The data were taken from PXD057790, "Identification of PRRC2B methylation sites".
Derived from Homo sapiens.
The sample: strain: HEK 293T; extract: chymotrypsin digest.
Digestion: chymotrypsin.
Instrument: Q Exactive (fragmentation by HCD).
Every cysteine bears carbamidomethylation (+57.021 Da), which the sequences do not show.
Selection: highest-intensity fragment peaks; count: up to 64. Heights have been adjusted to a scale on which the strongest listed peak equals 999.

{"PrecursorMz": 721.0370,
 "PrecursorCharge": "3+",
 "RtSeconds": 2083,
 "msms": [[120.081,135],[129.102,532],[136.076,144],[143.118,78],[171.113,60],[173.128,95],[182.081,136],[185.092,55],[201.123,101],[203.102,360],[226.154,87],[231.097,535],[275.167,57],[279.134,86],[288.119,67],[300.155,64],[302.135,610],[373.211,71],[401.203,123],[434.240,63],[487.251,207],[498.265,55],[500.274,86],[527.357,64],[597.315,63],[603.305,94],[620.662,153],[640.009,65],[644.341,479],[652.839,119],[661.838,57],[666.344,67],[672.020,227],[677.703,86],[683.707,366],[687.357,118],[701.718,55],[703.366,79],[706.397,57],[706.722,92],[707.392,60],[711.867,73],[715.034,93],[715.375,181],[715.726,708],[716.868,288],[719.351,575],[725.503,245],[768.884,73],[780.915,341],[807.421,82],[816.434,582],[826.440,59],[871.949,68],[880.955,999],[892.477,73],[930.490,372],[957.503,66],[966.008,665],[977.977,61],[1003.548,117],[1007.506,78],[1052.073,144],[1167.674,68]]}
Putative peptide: TEAVEAKQVAQQEAERARF
How sure: 99%
PTMs: none | Precursor error: -1.5 ppm | Share of listed intensity explained: 56% | Source protein: Prohibitin 1 (PHB1, P35232) | Protein positions: 180-198 | Organism: Homo sapiens | Residues the ladder does not order: A10-E15, R16-F19
Assigned peaks:
m/z 275.167: y4++
m/z 603.305: y10++
m/z 652.839: y11++
m/z 716.868: y12++
m/z 780.915: y13++
m/z 816.434: y14++
m/z 880.955: y15++
m/z 930.490: y16++
m/z 620.662: y16+++
m/z 966.008: y17++
m/z 644.341: y17+++
m/z 687.357: y18+++
m/z 231.097: b2
m/z 302.135: b3
m/z 401.203: b4
m/z 807.421: y14-H2O++
m/z 871.949: y15-H2O++
m/z 957.503: y17-NH3++
m/z 203.102: a2
m/z 373.211: a4
m/z 715.034: p-H2O+++
m/z 143.118: internal AV-CO
m/z 171.113: internal AV
m/z 300.155: internal EAV
m/z 120.081: immonium F
m/z 715.375: p-H2O+++ isotope